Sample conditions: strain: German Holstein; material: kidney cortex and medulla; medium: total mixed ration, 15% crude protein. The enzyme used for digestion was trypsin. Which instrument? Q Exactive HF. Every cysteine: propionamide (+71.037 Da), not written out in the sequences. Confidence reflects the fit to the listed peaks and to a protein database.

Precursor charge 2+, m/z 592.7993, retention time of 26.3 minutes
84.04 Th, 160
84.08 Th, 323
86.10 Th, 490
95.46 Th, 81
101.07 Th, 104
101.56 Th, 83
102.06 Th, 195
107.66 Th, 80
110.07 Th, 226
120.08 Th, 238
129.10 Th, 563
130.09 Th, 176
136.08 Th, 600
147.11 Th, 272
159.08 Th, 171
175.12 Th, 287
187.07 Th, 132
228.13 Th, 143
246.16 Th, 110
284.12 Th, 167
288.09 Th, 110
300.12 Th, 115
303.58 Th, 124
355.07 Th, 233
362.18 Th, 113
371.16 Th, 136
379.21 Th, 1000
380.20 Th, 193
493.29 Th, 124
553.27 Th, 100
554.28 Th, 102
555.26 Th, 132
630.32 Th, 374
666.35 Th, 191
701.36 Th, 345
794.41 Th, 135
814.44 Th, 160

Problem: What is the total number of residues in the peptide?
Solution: It has 12 residues.

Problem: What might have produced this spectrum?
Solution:
  SPDALAPAASER [firm, 99%]

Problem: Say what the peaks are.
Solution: 84.04 imm E-H2O | 86.10 imm L/I | 102.06 imm E | 175.12 y1 | 284.12 int. PDA | 300.12 b3 | 371.16 b4 | 630.32 y6 | 701.36 y7 | 794.41 b9 | 814.44 y8